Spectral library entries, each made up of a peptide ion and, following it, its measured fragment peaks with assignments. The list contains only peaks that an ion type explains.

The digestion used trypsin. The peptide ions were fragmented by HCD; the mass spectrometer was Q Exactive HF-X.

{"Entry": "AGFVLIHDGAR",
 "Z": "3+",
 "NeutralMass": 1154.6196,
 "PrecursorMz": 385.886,
 "ions": [[101.073, 17.2, "a2"], [110.073, 17.7, "Imm-H"], [120.083, 100.0, "Imm-F"], [129.068, 17.5, "b2"], [175.121, 14.7, "y1"], [278.139, 33.0, "y5^2"], [303.182, 28.3, "y3"], [304.169, 15.2, "int GFV"], [334.681, 12.4, "y6^2"], [391.225, 18.8, "y7^2"], [418.209, 13.4, "y4"], [440.759, 12.1, "y8^2"], [555.271, 37.5, "y5"], [668.356, 28.3, "y6"], [781.440, 18.9, "y7"]]}
Estimated probability: 0.99

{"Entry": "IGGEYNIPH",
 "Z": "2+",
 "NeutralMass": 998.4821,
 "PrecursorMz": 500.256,
 "ions": [[102.057, 8.0, "Imm-E"], [110.073, 13.5, "Imm-H"], [136.078, 25.8, "Imm-Y"], [143.120, 12.2, "a2"], [156.079, 22.8, "y1"], [171.115, 23.2, "b2"], [228.138, 12.3, "b3"], [235.122, 35.3, "y2-18"], [244.097, 5.8, "int GGE"], [253.133, 100.0, "y2"], [366.218, 5.5, "y3"], [480.263, 6.8, "y4"], [606.296, 4.7, "a6"], [617.261, 7.0, "b6-17"], [634.289, 11.3, "b6"], [643.325, 9.1, "y5"], [829.393, 6.2, "y7"], [886.417, 22.6, "y8"]]}
Estimated probability: 0.99

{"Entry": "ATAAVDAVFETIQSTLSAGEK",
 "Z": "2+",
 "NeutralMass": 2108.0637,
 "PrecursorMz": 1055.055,
 "ions": [[129.104, 7.0, "y1-18"], [147.114, 12.9, "y1"], [155.084, 7.5, "b2-18"], [173.095, 7.1, "b2"], [226.122, 39.2, "b3-18"], [242.152, 8.2, "int IQ"], [244.133, 26.6, "b3"], [286.144, 15.7, "int AVD"], [287.176, 14.6, "a4"], [297.159, 8.2, "b4-18"], [315.170, 70.3, "b4"], [325.191, 9.9, "int TIQ-18"], [333.181, 25.3, "y3"], [343.202, 11.1, "int TIQ"], [357.179, 20.5, "int AAVD"], [396.230, 15.5, "b5-18"], [404.221, 23.8, "y4"], [414.242, 25.4, "b5"], [491.253, 42.1, "y5"], [511.254, 30.2, "b6-18"], [529.268, 24.6, "b6"], [572.312, 6.5, "a7"], [582.294, 37.2, "b7-18"], [600.307, 54.2, "b7"], [604.340, 16.9, "y6"], [681.367, 23.3, "b8-18"], [699.376, 25.8, "b8"], [705.382, 17.9, "y7"], [792.419, 40.9, "y8"], [828.434, 7.1, "b9-18"], [846.445, 6.4, "b9"], [903.461, 16.3, "y9-17"], [920.479, 40.4, "y9"], [1033.563, 31.4, "y10"], [1134.613, 44.5, "y11"], [1263.663, 43.3, "y12"], [1410.730, 100.0, "y13"], [1509.802, 27.4, "y14"], [1580.834, 11.9, "y15"], [1695.857, 28.5, "y16"], [1794.922, 6.6, "y17"]]}
Estimated probability: 0.99